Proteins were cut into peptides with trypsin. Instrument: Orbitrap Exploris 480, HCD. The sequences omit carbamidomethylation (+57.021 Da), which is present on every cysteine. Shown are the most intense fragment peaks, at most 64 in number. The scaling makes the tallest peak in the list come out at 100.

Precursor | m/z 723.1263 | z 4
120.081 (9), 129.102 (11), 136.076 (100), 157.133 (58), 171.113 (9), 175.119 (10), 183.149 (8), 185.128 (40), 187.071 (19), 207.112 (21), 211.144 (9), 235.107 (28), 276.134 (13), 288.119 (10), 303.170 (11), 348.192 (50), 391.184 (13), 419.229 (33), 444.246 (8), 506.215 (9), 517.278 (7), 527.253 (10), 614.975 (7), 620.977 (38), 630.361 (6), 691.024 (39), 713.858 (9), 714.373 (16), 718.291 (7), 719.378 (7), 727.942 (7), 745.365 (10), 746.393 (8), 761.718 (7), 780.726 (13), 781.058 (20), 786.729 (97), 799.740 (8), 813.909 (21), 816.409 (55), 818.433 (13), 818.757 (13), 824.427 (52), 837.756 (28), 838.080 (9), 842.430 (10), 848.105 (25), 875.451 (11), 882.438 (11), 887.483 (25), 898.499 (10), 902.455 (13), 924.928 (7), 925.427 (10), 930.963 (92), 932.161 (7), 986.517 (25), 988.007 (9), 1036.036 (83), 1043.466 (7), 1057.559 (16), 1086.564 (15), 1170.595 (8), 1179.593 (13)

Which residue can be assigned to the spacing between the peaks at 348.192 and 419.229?
Gap: 71.037 | Match: alanine (A) | Residue mass: 71.037

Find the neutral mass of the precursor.
2888.476 Da. Working: subtract the proton mass 1.00728 from the m/z, then multiply by 4.

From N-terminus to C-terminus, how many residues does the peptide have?
Residue count: 26.

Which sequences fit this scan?
ALYALGETPLPHSIINRPVEPDDSER, probability 0.99

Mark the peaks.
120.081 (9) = ?, 129.102 (11) = ?, 136.076 (100) = imm. Y, 157.133 (58) = a2, 171.113 (9) = int. LG, 175.119 (10) = y1, 183.149 (8) = int. PL-CO, 185.128 (40) = b2, 187.071 (19) = int. GE, 207.112 (21) = int. YA-CO, 211.144 (9) = int. PL, 235.107 (28) = int. YA, 276.134 (13) = ?, 288.119 (10) = int. GET, 303.170 (11) = ?, 348.192 (50) = b3, 391.184 (13) = ?, 419.229 (33) = b4, 444.246 (8) = ?, 506.215 (9) = y4, 517.278 (7) = ?, 527.253 (10) = ?, 614.975 (7) = ?, 620.977 (38) = y16(3+), 630.361 (6) = ?, 691.024 (39) = y18(3+), 713.858 (9) = y12(2+), 714.373 (16) = ?, 718.291 (7) = ?, 719.378 (7) = ?, 727.942 (7) = ?, 745.365 (10) = ?, 746.393 (8) = ?, 761.718 (7) = ?, 780.726 (13) = ?, 781.058 (20) = ?, 786.729 (97) = y21(3+), 799.740 (8) = ?, 813.909 (21) = y14(2+), 816.409 (55) = ?, 818.433 (13) = ?, 818.757 (13) = ?, 824.427 (52) = y22(3+), 837.756 (28) = ?, 838.080 (9) = ?, 842.430 (10) = ?, 848.105 (25) = y23(3+), 875.451 (11) = ?, 882.438 (11) = y15(2+), 887.483 (25) = ?, 898.499 (10) = ?, 902.455 (13) = y24(3+), 924.928 (7) = ?, 925.427 (10) = ?, 930.963 (92) = y16(2+), 932.161 (7) = ?, 986.517 (25) = ?, 988.007 (9) = ?, 1036.036 (83) = y18(2+), 1043.466 (7) = y9, 1057.559 (16) = ?, 1086.564 (15) = y19(2+), 1170.595 (8) = y21-H2O(2+), 1179.593 (13) = y21(2+)
Further peaks fit a co-eluting peptide: GAFLAGLPGGEESIK, 2+, precursor 723.38. Ions: b3 276.134, b6 517.278, b7 630.361, y8 816.409, y10 986.517, y11 1057.559